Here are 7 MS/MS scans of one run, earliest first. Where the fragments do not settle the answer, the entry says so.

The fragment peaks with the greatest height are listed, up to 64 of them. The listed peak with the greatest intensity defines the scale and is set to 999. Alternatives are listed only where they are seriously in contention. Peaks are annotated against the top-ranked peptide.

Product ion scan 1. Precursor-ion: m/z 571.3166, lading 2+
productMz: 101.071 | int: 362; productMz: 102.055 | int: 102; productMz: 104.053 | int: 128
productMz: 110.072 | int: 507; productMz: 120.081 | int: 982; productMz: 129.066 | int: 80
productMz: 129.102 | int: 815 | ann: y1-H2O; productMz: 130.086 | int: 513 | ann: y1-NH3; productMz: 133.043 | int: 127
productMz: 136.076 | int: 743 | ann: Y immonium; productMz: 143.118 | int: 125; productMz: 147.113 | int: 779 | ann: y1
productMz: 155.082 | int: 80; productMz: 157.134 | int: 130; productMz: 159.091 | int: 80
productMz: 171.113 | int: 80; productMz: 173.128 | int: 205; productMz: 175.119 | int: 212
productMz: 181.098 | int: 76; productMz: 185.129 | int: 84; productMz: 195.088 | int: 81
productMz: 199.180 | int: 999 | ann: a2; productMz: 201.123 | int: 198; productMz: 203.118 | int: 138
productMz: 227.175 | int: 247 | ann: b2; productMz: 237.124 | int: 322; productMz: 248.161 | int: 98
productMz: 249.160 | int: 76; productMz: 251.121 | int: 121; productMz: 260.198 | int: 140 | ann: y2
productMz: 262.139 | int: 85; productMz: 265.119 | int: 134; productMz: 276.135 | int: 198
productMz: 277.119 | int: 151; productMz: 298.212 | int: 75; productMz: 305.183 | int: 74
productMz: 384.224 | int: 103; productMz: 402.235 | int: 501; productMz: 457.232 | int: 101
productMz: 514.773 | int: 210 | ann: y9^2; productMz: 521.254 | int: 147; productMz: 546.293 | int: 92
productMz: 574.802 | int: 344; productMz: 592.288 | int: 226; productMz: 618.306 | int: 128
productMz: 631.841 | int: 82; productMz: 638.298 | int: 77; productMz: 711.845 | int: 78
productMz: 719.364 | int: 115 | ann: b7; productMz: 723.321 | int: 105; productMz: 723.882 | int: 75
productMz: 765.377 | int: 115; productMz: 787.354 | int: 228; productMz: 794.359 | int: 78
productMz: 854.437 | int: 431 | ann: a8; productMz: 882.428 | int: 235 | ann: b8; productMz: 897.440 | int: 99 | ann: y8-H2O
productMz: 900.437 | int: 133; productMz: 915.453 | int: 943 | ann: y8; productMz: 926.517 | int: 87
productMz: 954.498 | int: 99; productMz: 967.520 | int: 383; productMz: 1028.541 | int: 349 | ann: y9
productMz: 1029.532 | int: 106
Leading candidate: LLGNELGYLK plus a sodium ion in place of a proton (+21.982 Da), site not determined (highly likely)

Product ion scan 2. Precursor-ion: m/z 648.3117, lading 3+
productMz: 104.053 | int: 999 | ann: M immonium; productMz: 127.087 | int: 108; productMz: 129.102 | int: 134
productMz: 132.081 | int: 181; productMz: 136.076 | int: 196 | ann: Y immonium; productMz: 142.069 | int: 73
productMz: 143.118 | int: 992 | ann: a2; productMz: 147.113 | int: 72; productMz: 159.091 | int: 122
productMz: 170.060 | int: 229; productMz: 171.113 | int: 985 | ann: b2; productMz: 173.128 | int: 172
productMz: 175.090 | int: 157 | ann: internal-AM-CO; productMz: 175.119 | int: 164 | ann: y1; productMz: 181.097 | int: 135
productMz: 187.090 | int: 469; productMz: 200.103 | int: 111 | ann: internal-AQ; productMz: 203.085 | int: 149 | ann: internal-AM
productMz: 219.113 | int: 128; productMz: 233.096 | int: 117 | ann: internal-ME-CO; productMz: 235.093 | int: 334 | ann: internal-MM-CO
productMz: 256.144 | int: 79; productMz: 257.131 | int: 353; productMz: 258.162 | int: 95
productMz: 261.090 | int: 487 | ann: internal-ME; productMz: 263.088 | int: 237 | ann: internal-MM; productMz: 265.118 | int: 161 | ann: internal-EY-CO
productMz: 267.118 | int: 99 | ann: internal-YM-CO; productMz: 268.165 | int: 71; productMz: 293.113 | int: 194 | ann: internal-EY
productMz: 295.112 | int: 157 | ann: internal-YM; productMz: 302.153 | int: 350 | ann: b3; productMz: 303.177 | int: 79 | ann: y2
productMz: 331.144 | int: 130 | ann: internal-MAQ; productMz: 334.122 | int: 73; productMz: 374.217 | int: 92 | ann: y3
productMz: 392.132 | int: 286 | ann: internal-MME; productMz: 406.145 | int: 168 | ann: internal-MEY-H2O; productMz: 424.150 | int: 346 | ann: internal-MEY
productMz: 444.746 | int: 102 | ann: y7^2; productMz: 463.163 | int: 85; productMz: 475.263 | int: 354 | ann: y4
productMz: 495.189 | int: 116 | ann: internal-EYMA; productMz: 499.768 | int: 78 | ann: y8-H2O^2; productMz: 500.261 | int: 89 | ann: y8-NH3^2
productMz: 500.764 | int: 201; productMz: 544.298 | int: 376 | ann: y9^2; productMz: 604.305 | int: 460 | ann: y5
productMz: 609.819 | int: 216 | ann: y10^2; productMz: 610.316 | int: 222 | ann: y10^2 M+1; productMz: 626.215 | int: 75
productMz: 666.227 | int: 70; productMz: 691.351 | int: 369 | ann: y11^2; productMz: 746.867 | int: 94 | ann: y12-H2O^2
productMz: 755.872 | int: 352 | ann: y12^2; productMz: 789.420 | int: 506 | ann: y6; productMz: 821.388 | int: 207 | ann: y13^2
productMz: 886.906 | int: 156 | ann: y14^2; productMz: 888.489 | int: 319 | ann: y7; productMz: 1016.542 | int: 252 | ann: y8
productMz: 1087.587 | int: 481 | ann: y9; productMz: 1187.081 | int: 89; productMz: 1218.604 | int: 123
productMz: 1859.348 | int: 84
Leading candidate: VAMMEYMAQVK(cam)ETAQR (highly likely)
Modified residues: carbamidomethylation on K11
Theoretical neutral mass: 1941.9111 Da
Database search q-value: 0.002

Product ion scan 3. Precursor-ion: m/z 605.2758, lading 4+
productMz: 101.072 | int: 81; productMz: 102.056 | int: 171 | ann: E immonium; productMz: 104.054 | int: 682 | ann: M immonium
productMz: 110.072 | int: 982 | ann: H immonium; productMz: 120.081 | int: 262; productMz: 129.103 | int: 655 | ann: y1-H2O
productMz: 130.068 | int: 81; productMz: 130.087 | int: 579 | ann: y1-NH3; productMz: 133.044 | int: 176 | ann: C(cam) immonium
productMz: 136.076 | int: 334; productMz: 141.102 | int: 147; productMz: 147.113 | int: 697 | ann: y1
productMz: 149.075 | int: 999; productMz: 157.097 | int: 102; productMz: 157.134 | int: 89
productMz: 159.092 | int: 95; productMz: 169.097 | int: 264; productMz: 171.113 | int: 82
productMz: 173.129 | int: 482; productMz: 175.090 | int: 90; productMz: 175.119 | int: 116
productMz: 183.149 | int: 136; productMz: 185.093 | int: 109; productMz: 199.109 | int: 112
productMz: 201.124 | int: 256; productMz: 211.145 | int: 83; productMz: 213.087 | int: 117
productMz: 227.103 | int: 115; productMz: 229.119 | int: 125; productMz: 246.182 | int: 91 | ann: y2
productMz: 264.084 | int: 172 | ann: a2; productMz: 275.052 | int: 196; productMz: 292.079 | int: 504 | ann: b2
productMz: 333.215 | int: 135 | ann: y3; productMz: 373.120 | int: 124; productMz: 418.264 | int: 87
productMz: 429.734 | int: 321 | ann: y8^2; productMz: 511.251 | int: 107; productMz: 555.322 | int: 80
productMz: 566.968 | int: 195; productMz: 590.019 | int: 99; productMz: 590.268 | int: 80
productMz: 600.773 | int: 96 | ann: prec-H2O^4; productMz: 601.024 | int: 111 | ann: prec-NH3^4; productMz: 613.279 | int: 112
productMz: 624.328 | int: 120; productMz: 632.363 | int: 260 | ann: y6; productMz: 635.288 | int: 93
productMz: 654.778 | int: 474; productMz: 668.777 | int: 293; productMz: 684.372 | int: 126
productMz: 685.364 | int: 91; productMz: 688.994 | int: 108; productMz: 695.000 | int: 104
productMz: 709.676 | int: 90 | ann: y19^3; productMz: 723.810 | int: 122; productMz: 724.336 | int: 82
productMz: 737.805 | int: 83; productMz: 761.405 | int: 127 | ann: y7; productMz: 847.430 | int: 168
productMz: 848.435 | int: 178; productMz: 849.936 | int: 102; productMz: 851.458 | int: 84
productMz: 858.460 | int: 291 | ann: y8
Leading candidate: MC(cam)PDC(cam)PTLLPLHSPEGLESVK, carrying a calcium ion in place of two protons (+37.947 Da) at an undetermined site (about even)

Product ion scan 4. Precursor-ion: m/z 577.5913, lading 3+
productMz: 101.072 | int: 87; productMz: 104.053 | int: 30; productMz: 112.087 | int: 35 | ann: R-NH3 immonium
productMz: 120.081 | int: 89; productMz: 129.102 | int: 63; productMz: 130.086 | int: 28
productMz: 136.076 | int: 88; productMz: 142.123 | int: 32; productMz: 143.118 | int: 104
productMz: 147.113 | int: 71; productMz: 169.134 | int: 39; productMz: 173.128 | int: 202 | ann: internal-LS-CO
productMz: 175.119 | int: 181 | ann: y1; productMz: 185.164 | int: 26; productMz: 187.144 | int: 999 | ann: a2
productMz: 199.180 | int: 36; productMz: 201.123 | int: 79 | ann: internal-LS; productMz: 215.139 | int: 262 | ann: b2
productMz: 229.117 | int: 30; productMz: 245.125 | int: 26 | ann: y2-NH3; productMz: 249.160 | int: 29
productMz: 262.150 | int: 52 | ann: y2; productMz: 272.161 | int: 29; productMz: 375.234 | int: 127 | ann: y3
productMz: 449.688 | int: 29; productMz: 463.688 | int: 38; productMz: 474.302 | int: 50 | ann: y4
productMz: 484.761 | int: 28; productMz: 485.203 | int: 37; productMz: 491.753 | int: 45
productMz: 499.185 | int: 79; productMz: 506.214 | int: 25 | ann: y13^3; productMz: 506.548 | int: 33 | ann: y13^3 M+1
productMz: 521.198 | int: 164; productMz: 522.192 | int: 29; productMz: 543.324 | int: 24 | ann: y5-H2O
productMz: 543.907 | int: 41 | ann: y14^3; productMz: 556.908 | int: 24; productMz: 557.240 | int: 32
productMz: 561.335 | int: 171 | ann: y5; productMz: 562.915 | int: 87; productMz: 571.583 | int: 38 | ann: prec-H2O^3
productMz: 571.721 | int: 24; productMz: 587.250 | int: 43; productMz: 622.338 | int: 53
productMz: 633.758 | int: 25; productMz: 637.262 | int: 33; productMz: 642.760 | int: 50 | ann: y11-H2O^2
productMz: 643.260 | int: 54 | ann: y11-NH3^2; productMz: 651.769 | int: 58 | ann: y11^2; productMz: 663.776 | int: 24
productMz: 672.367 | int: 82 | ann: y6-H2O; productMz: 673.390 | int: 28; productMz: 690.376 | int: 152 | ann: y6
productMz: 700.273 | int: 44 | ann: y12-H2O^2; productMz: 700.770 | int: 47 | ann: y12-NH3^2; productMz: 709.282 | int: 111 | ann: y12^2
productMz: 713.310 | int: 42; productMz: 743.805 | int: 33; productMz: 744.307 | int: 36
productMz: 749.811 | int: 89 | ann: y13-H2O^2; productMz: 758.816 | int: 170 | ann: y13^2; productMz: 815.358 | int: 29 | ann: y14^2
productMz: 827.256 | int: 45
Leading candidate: TLVDEVC(cam)ADESVLSR with a calcium ion in place of two protons (+37.947 Da) (unlocalised) (highly likely)

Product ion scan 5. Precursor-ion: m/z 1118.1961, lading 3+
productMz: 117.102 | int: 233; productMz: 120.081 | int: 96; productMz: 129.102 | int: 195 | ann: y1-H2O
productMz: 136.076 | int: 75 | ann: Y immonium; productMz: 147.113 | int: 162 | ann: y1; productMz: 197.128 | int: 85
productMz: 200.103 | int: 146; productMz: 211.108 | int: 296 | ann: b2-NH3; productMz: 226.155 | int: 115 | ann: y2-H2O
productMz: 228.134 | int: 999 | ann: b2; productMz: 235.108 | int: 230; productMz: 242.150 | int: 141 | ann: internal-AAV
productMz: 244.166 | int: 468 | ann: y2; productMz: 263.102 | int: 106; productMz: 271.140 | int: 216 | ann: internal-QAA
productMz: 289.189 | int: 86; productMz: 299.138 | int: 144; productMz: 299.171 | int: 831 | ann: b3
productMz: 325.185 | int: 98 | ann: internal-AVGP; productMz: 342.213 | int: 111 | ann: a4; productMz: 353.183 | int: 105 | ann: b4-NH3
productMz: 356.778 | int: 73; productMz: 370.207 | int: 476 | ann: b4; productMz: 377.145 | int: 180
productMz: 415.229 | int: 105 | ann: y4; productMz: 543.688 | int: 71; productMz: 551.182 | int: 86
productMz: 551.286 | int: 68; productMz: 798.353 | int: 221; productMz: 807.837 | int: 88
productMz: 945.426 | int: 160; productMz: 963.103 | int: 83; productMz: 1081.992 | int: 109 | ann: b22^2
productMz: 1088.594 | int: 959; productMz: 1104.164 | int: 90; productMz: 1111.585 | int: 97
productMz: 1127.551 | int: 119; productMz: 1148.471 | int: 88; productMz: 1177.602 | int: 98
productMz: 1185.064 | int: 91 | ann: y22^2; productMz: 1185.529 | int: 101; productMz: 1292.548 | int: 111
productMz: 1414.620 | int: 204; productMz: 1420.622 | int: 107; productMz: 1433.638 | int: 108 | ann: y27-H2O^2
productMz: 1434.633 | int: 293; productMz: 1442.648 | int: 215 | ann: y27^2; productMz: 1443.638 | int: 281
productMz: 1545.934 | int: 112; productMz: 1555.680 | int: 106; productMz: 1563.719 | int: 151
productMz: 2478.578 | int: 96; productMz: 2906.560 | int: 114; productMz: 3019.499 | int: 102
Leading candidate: VQAAVGPMTESLGQGQGQAAKDYIEELQGNPK with a calcium ion in place of two protons (+37.947 Da) (unlocalised) (about even)

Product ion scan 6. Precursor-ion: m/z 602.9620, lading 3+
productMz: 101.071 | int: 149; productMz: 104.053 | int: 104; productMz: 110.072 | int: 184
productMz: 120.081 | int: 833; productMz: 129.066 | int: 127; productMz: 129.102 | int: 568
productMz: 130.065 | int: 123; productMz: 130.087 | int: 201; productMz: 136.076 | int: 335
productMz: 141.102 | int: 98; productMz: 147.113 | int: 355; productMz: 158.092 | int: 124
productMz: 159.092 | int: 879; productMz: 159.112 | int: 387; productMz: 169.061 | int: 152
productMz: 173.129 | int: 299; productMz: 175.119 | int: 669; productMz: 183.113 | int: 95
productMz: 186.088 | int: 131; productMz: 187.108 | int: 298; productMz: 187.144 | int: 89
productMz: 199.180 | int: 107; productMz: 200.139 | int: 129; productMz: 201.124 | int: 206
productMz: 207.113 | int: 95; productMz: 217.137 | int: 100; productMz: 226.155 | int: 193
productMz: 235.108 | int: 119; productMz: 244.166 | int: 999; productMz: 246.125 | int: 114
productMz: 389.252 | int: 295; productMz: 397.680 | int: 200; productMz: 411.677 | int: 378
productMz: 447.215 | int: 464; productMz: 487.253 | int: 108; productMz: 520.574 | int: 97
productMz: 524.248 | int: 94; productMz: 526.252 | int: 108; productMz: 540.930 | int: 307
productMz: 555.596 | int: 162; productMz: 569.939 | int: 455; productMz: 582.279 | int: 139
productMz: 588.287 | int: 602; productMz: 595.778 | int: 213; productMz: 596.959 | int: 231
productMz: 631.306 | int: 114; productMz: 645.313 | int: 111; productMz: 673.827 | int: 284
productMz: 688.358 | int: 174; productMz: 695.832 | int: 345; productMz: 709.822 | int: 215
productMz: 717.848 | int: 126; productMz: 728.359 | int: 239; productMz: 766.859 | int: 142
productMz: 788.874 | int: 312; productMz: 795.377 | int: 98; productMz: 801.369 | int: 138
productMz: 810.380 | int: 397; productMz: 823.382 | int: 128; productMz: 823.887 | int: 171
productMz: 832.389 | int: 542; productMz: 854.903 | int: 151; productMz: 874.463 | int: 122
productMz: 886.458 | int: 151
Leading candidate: unknown

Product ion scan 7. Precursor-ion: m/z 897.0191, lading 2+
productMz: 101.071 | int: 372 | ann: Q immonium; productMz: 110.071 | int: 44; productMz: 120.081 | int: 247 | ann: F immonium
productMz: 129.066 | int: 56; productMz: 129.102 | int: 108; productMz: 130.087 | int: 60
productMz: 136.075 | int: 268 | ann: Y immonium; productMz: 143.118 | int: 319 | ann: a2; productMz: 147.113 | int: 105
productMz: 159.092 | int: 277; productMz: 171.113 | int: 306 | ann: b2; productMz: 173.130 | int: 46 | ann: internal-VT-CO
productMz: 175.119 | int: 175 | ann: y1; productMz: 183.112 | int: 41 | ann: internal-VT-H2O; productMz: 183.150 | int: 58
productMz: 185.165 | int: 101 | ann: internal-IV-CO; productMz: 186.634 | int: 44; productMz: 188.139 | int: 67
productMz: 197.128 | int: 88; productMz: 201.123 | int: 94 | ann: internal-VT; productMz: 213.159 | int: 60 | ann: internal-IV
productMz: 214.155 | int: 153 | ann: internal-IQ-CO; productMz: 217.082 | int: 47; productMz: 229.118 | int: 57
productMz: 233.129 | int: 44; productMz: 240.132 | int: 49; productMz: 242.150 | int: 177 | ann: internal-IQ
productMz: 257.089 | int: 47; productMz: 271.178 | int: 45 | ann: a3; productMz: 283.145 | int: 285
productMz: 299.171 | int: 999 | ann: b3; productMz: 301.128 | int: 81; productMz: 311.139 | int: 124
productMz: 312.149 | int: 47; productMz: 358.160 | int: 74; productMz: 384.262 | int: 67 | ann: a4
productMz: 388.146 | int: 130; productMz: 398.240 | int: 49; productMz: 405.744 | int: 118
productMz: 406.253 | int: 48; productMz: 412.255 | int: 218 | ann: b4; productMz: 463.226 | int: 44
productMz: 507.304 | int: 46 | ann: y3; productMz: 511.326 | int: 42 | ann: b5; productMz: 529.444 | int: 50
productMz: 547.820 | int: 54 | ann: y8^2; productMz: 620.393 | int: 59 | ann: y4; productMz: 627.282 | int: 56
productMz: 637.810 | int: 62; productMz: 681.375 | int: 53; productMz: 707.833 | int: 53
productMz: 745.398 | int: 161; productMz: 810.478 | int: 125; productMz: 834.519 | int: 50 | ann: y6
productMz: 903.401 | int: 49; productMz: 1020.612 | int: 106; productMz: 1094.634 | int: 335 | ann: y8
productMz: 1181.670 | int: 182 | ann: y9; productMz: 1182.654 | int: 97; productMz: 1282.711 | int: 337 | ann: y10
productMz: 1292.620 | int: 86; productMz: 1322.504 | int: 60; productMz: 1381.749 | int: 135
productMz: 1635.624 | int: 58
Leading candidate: GIQIVTSPYTILFK(cam)R (more likely than not)

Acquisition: The biological material was derived from Salmo salar. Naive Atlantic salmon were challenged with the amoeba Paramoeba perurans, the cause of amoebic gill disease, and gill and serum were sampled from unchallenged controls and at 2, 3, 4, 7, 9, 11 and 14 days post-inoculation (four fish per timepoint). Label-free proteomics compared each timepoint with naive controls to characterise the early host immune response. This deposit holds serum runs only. Sample details: material: blood serum. Protein digestion was performed with trypsin. Recorded with HCD fragmentation (instrument: Q Exactive).